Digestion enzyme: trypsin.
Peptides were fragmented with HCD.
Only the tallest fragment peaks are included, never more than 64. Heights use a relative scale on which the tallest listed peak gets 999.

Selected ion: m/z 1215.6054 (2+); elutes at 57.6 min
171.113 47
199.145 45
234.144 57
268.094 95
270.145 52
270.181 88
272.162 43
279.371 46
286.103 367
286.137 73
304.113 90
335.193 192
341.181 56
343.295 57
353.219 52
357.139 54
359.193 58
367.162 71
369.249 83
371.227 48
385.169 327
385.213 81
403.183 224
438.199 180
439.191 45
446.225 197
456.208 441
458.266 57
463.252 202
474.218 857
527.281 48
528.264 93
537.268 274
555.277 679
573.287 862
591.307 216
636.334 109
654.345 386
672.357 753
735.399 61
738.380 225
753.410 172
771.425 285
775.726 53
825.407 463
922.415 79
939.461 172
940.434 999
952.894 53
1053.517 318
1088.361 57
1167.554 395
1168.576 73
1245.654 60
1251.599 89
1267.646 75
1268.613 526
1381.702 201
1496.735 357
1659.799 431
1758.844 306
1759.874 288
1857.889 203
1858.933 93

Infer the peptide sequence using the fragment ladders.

Precursor record: m/z 1215.6054 | charge 2+ | neutral mass 2429.196 Da.

y ladder from the C-terminus, baseline water + proton = 19.018:
y2 234.144: +215.126 = possibly K + S (order not shown)
y3 335.193: +101.049 = T
y4 463.252: +128.059 = Q
y5 591.307: +128.055 = Q
y6 738.380: +147.073 = F
y7 825.407: +87.027 = S
y8 940.434: +115.027 = a gap consistent with D
y9 1053.517: +113.083 = L/I
y10 1167.554: +114.037 = N
y11 1268.613: +101.059 = T
y12 1381.702: +113.089 = L/I
y13 1496.735: +115.033 = D
y14 1659.799: +163.064 = Y
From the final y ion to the whole peptide (MH+): 770.40 = an open gap

From a start of one proton (1.007), the b ions read from the N-terminal end:
b(n) 304.113: +303.106 = an open gap
b(n) 403.183: +99.070 = V
b(n) 474.218: +71.035 = A
b(n) 573.287: +99.069 = V
b(n) 672.357: +99.070 = V
b(n) 771.425: +99.068 = V

Putting the steps together: <303.106>VAVVVYDLTNL<115.027>SFQQT<215.126>. This is not a full sequence. Each L may be isoleucine.

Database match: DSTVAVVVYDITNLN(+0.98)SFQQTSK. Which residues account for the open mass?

- DST: calculated 303.107, observed 303.106
- N(+0.98): calculated 115.027, observed 115.027
- SK: calculated 215.127, observed 215.126
Calculated mass 2429.196 Da; observed 2429.196 Da.

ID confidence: firm
Peak annotations: int. VA 171.113 | int. VV 199.145 | y2 234.144 | int. VAV 270.181 | int. TVA 272.162 | b3-H2O 286.103 | b3 304.113 | y3 335.193 | int. STVA 359.193 | int. VAVV 369.249 | int. TVAV 371.227 | b4-H2O 385.169 | b4 403.183 | y4-NH3 446.225 | b5-H2O 456.208 | y4 463.252 | b5 474.218 | b6-H2O 555.277 | b6 573.287 | y5 591.307 | b7-H2O 654.345 | b7 672.357 | y6 738.380 | b8-H2O 753.410 | b8 771.425 | y7 825.407 | y8-H2O 922.415 | y8 940.434 | y9 1053.517 | y10 1167.554 | b12-H2O 1245.654 | y11-NH3 1251.599 | y11 1268.613 | y12 1381.702 | y13 1496.735 | y14 1659.799 | y15 1758.844 | y16 1857.889